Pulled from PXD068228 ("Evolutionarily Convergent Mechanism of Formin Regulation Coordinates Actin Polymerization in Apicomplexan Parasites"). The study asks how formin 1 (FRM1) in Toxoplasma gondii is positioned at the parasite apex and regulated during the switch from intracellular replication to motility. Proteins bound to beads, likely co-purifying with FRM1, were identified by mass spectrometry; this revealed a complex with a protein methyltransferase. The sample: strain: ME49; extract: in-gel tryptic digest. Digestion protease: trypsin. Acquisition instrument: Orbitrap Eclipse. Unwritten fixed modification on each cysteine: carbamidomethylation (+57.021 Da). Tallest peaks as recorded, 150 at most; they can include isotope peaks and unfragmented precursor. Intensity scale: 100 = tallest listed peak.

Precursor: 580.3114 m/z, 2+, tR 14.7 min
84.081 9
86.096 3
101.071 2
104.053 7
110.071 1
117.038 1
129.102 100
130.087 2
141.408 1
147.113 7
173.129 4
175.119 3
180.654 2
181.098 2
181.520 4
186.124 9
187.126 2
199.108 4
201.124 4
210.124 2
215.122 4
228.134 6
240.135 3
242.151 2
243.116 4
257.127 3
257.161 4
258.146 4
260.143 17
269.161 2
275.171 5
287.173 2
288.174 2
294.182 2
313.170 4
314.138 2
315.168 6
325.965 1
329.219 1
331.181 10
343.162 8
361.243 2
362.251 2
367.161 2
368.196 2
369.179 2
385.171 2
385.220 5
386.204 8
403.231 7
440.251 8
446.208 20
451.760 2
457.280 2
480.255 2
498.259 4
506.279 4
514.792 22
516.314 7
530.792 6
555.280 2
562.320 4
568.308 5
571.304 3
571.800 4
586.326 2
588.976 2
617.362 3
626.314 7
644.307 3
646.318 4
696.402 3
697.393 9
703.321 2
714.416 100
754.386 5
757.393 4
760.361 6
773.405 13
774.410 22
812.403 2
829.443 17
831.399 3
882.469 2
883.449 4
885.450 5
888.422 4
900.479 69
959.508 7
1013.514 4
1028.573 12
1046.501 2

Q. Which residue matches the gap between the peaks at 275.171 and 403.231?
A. Gap: 128.060 | Match: glutamine (Q) | Residue mass: 128.059

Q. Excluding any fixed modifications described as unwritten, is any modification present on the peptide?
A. The answer is no.

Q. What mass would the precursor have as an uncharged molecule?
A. 1158.608 Da. Working: subtract the proton mass 1.00728 from the m/z, then multiply by 2.

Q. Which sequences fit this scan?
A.
  MKADPTLQQK	99%

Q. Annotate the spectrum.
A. 84.081 (Imm-K-NH3); 86.096 (Imm-L/I); 101.071 (Imm-Q); 104.053 (Imm-M); 129.102 (y1-H2O); 130.087 (y1-NH3); 147.113 (y1); 181.098 (internal PT-H2O); 199.108 (internal PT); 242.151 (internal LQ); 243.116 (b2-NH3); 257.127 (internal QQ); 257.161 (y2-H2O); 258.146 (y2-NH3); 260.143 (b2); 275.171 (y2); 313.170 (b3-H2O); 314.138 (internal DPT); 315.168 (internal KAD); 331.181 (b3); 385.171 (internal ADPT); 385.220 (y3-H2O); 386.204 (y3-NH3); 403.231 (y3); 440.251 (internal PTLQ); 446.208 (b4); 506.279 (y9-NH3++); 514.792 (y9++); 516.314 (y4); 568.308 (internal PTLQQ); 571.304 (parent-H2O++); 571.800 (parent-NH3++); 617.362 (y5); 644.307 (b6); 696.402 (y6-H2O); 697.393 (y6-NH3); 714.416 (y6); 757.393 (b7); 829.443 (y7); 882.469 (y8-H2O); 883.449 (y8-NH3); 885.450 (b8); 900.479 (y8); 1013.514 (b9); 1028.573 (y9)

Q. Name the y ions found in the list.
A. y1, y2, y3, y4, y5, y6, y7, y8 and y9.

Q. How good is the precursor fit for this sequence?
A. m/z (calc) = 580.3106; error = +1.3 ppm.